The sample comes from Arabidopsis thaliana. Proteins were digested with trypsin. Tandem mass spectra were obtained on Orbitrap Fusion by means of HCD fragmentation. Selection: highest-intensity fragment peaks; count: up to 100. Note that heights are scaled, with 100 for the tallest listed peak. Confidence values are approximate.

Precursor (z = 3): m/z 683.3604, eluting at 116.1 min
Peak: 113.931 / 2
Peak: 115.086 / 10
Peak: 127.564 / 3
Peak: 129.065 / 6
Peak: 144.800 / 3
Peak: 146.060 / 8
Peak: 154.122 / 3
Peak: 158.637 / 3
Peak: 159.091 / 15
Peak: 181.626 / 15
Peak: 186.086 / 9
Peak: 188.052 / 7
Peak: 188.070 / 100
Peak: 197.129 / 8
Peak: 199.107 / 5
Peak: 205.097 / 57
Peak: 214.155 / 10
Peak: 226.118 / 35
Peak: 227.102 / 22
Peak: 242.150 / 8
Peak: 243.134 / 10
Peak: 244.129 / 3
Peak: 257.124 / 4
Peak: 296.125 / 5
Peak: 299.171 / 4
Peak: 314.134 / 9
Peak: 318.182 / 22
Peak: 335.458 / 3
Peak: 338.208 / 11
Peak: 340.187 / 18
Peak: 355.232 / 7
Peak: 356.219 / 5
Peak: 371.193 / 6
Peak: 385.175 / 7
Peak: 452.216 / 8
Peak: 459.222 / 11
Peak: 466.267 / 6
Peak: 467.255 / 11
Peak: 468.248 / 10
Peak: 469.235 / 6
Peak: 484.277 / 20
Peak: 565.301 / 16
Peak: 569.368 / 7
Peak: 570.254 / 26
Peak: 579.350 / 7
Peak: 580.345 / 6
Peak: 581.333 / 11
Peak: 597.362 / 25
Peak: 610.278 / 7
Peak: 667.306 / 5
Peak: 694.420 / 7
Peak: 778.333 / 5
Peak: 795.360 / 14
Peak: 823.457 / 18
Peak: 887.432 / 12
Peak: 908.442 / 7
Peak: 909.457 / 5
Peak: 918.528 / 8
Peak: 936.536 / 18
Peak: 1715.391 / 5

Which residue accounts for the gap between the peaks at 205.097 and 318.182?
A difference of 113.085 is observed; it matches leucine or isoleucine (L/I), residue mass 113.084.

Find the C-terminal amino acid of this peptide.
Tryptophan, W.

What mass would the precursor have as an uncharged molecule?
Take the m/z, subtract 1.00728, multiply what remains by 3, and you get 2047.059 Da.

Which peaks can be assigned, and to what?
y1 +W	205.097
y2 +L	318.182
y8	887.432
b2 +QL	242.150
b3 +I	355.232
b4 +E	484.277
b5 +L	597.362
b6 +P	694.420
b7 +E	823.457
b8 +L	936.536
b3-NH3	338.208
b4-H2O	466.267
b4-NH3	467.255
b5-H2O	579.350
b8-H2O	918.528
a2	214.155
a5	569.368
int. AGQ	257.124
int. PES-H2O	296.125
int. GQL	299.171
int. PES	314.134
int. ELP	340.187
int. LIE	356.219
int. PESA	385.175
int. PQPE	452.216
int. ELPQ	468.248
int. PELPQ	565.301
int. PESAGQ	570.254
imm(W)	159.091

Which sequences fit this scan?
QLIELPELPQPESAGQLW
P(correct): 99%

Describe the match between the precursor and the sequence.
Against the calculated m/z of 683.3615, the error is -1.6 ppm.

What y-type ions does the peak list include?
y1, y2 and y8.